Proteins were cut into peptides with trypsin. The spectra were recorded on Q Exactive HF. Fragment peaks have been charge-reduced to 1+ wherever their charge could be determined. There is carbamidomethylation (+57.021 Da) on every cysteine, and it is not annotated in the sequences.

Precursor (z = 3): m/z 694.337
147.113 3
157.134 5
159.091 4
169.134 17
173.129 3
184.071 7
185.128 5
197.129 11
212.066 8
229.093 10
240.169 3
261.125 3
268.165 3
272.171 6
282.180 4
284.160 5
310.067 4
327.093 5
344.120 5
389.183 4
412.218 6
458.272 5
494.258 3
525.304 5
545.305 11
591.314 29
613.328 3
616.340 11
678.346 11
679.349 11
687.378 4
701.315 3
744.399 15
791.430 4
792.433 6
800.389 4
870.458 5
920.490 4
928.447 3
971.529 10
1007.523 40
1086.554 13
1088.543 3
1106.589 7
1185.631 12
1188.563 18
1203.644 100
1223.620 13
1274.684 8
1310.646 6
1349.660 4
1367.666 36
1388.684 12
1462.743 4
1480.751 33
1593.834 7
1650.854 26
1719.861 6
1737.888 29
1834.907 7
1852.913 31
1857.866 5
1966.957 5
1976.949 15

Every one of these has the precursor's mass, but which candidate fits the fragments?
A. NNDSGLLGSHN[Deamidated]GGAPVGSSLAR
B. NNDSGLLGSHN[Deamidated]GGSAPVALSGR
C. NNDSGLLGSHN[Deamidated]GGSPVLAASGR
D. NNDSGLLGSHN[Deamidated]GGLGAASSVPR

D, sequence NNDSGLLGSHN[Deamidated]GGLGAASSVPR.

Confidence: secure
Fragment matches:
ion	m/z
y2 +PR	272.171
y4 +SV	458.272
y5 +S	545.305
y6 +A	616.340
y7 +A	687.378
y8 +G	744.399
y11 +GGL	971.529
y12 +N[Deamidated]	1086.554
y13 +H	1223.620
y14 +S	1310.646
y15 +G	1367.666
y16 +L	1480.751
y17 +L	1593.834
y18 +G	1650.854
y19 +S	1737.888
y20 +D	1852.913
y21 +N	1966.957
b2 +NN	229.093
b3 +D	344.120
y15-H2O	1349.660
y16-H2O	1462.743
y20-H2O	1834.907
b2-NH3	212.066
b3-NH3	327.093
internal VP-CO	169.134
internal VP	197.129
internal SVP	284.160